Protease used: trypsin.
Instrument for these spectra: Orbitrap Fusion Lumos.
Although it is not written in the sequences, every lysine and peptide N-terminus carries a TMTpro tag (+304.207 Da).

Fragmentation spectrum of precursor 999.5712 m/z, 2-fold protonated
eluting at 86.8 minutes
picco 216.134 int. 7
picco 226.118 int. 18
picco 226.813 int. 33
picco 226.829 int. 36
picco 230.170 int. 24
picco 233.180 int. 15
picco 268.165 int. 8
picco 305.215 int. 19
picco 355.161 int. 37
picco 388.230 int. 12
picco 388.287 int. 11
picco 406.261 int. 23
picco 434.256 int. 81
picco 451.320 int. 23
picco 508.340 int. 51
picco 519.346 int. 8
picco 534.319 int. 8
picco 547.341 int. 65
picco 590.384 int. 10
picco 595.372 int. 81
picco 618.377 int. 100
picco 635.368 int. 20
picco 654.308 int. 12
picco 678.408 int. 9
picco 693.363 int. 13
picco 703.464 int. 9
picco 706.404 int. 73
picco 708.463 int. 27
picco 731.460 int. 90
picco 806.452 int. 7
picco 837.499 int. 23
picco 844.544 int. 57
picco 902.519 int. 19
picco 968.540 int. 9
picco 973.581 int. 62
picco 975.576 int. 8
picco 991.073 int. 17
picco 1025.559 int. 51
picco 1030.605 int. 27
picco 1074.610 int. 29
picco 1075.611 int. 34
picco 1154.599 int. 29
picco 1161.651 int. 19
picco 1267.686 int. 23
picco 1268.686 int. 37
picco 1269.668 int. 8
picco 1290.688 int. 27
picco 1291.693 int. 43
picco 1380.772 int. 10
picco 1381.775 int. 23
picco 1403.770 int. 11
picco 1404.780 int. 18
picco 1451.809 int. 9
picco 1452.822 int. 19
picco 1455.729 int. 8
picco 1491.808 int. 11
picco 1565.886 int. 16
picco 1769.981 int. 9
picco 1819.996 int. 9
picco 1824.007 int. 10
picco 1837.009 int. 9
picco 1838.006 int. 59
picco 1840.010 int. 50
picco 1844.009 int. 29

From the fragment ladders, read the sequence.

The neutral mass of the precursor (m/z 999.5712, 2+) is 1997.128 Da.

y-ion ladder, read starting at the C-terminus, from H2O plus a proton (19.018):
y1 451.320: +432.302 = K(+304.21)
y2 508.340: +57.020 = G
y3 595.372: +87.032 = S
y4 708.463: +113.091 = L/I
y5 837.499: +129.036 = E
y6 968.540: +131.041 = M
y7 1025.559: +57.019 = G
y8 1154.599: +129.040 = E
y9 1267.686: +113.087 = L/I
y10 1380.772: +113.086 = L/I
y11 1451.809: +71.037 = A
Subtract the last y ion from the whole peptide (MH+): 546.33 = tentatively E + L/I, or N + Q, after taking off the terminal +304.21, order unknown

The b series goes from the N-terminus, and its starting value is a proton (1.007):
b1 434.256: +433.249 = E with the terminal +304.21
b2 547.341: +113.085 = L/I
b3 618.377: +71.036 = A
b4 731.460: +113.083 = L/I
b5 844.544: +113.084 = L/I
b6 973.581: +129.037 = E
b7 1030.605: +57.024 = G
b8 1161.651: +131.046 = M
b9 1290.688: +129.037 = E
b10 1403.770: +113.082 = L/I
MH+ minus water minus the last b ion: 576.35 = a gap of unknown composition

Peptide: ELALLEGMEISGK | calculated mass: 1997.136 Da. The mass differences alone cannot distinguish L from I.

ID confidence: 99%
Fragment annotation:
ion	m/z
tag ion	305.215
a1	406.261
b1	434.256
y1	451.320
y2	508.340
a2	519.346
b2	547.341
a3	590.384
y3	595.372
b3	618.377
a4	703.464
y4	708.463
b4	731.460
y5	837.499
b5	844.544
y6	968.540
b6	973.581
y7	1025.559
b7	1030.605
y8	1154.599
b8	1161.651
y9	1267.686
b9	1290.688
y10	1380.772
b10	1403.770
b10 M+1	1404.780
y11	1451.809